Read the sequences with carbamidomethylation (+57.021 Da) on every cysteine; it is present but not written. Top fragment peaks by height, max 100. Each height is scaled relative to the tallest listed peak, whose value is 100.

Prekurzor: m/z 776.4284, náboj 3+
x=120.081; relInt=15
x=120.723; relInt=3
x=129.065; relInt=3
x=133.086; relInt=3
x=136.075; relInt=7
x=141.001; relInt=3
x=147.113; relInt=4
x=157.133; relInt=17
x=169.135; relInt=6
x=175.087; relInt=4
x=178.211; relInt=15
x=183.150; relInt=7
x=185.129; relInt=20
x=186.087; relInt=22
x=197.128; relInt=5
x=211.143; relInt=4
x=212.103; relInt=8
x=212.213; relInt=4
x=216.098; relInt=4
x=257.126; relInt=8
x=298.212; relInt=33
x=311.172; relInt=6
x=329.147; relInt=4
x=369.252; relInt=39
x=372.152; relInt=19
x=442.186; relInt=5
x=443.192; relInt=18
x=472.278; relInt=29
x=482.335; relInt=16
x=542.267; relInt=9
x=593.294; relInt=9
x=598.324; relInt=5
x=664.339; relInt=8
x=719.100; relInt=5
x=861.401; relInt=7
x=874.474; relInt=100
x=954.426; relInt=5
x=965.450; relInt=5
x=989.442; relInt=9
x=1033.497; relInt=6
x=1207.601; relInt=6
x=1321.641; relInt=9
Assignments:
  147.113 y1+
  593.294 y5+
  664.339 y6+
  874.474 y8+
  1207.601 y11+
  1321.641 y12+
  185.129 b2+
  298.212 b3+
  369.252 b4+
  482.335 b5+
  157.133 a2+
  169.135 internal PV-CO
  183.150 internal PI-CO
  197.128 internal PV
  211.143 internal PI
  212.103 internal NP
  216.098 internal TN
  311.172 internal NPV
Candidates, best first: {"AIIAIITNPVNSM(+15.99)VPIASEVMK": "90%"}
Monoisotopic mass: 2326.2640 Da; Precursor mass error: -0.3 ppm; Share of listed intensity explained: 58%; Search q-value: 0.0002; From protein: Malate dehydrogenase (LOC113495992, A0A7E5VRR1); Location: 140-161; Taxon: Trichoplusia ni; Precursor neutral mass: 2326.263 Da

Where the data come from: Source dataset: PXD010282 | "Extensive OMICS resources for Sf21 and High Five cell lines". The study covers Spodoptera frugiperda and Trichoplusia ni. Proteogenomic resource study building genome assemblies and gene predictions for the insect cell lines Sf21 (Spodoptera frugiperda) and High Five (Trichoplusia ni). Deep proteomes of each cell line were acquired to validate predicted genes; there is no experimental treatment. Sample conditions: strain: High Five; material: cells; extract: tryptic peptides, high pH reversed-phase prefractionated; method: MaxQuant Andromeda peak list, HCD FTMS. The protein sample was treated with trypsin for digestion. Fragments with a clear isotope pattern were recalculated as singly charged ions.